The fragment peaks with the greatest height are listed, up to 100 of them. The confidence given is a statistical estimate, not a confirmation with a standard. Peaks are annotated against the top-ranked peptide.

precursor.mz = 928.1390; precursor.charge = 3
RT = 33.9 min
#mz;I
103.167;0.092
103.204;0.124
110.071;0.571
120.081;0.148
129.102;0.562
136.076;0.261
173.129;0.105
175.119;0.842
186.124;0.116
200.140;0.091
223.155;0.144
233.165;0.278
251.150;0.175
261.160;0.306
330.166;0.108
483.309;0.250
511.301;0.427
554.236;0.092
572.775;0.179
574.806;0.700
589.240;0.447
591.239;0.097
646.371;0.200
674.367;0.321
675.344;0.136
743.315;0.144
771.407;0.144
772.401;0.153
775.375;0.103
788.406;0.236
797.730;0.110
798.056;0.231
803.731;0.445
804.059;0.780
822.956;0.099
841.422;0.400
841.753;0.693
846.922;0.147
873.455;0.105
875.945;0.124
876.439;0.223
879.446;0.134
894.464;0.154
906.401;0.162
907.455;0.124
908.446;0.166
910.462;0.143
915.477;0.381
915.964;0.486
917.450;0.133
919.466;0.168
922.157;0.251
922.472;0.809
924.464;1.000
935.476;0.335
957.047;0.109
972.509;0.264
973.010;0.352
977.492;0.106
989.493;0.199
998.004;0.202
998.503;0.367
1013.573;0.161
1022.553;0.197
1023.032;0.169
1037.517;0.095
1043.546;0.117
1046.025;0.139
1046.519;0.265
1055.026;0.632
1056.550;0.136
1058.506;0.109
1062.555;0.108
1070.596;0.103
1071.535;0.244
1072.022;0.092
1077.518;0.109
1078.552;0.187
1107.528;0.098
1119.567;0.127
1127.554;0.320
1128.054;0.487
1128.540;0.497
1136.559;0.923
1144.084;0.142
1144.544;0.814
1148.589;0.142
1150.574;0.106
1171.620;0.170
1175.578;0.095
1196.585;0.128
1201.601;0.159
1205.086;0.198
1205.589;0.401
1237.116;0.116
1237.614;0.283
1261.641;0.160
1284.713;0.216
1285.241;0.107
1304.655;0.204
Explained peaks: y1 +R 175.119, y10 1148.589, y10++ 574.806, y16++ 875.945, y17++ +P 924.464, y18++ +F 998.004, y19++ +N 1055.026, y20++ +Y 1136.559, y21++ +H 1205.086, y21+++ 803.731, y22++ +L 1261.641, y22+++ 841.422, b2 +FI 261.160, b4 +LH 511.301, b5 +Y 674.367, b6 +N 788.406, b7 +F 935.476, b23++ 1304.655, y17-H2O++ 915.477, y17-NH3++ 915.964, y18-NH3++ 989.493, y19-H2O++ 1046.025, y19-NH3++ 1046.519, y20-H2O++ 1127.554, y20-NH3++ 1128.054, y21-NH3++ 1196.585, a2 233.165, a4 483.309, a5 646.371, precursor-NH3+++ 922.472, int LH-CO 223.155, int LH 251.150, Imm-H 110.071, Imm-F 120.081, Imm-Y 136.076, y21+++ isotope 804.059, y22+++ isotope 841.753, y16++ isotope 876.439, y18++ isotope 998.503, y21++ isotope 1205.589
Sequence: FILHYNFPPFSVGDTGRFGGQNRR [probable, 90%]
Mods: none
Elemental formula: C128H184N38O33
Monoisotopic mass: 2781.3888 Da
Backbone bonds with an ion: 9 of 23
Protein: Polyribonucleotide nucleotidyltransferase (pnp, B2UNA9)
Protein's organism: Akkermansia muciniphila
Observed mass: 2781.395 Da
Residues the ladder does not order: F1-I2, P9-D14, T15-R23

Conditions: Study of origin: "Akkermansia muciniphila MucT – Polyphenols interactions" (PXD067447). The analysed material came from Akkermansia muciniphila ATCC BAA-835. Recorded for this sample: strain: MucT (ATCC BAA-835); material: cells; medium: basal medium; treatment: vehicle control; time: 12 h. The sample was digested using trypsin. Acquisition: HCD on Orbitrap Exploris 480.